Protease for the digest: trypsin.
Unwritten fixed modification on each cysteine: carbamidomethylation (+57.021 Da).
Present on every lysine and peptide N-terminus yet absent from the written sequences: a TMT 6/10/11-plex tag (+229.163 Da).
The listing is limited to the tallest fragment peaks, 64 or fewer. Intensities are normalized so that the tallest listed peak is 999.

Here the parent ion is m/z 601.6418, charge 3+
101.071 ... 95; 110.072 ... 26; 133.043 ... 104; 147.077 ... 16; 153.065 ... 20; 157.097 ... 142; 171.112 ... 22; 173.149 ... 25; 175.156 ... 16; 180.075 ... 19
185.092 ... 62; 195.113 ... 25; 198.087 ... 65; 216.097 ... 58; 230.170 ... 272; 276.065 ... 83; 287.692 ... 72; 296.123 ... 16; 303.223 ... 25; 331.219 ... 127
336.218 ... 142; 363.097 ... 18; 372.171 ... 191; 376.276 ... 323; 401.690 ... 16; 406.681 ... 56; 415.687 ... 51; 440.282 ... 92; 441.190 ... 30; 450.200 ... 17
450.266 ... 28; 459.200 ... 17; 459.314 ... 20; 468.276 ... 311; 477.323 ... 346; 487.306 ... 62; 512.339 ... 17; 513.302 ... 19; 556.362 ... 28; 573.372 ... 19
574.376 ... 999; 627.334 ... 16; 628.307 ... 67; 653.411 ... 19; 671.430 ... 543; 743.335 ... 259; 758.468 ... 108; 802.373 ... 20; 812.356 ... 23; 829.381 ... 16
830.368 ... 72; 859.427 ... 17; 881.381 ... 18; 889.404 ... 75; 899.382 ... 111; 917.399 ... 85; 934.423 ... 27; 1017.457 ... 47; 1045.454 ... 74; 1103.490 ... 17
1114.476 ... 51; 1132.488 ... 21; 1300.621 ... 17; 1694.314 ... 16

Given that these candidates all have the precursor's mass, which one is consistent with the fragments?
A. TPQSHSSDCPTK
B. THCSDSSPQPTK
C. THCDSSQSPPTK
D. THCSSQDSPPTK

(C)

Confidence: confident
Fragment annotation:
m/z 376.28: y1
m/z 477.32: y2
m/z 574.38: y3
m/z 287.69: y3 2+
m/z 671.43: y4
m/z 336.22: y4 2+
m/z 758.47: y5
m/z 331.22: b1
m/z 468.28: b2
m/z 628.31: b3
m/z 743.34: b4
m/z 372.17: b4 2+
m/z 830.37: b5
m/z 415.69: b5 2+
m/z 917.40: b6
m/z 459.20: b6 2+
m/z 1045.45: b7
m/z 1132.49: b8
m/z 459.31: y2-H2O
m/z 556.36: y3-H2O
m/z 450.27: b2-H2O
m/z 812.36: b5-H2O
m/z 406.68: b5-H2O 2+
m/z 899.38: b6-H2O
m/z 450.20: b6-H2O 2+
m/z 1114.48: b8-H2O
m/z 303.22: a1
m/z 440.28: a2
m/z 802.37: a5
m/z 889.40: a6
m/z 1017.46: a7
m/z 157.10: int(SP-CO)
m/z 185.09: int(SP)
m/z 195.11: int(PP)
m/z 198.09: int(SQ-H2O)
m/z 216.10: int(SQ)
m/z 276.07: int(CD)
m/z 363.10: int(CDS)
m/z 101.07: Q immonium
m/z 110.07: H immonium
m/z 133.04: C(cam) immonium
m/z 230.17: whole tag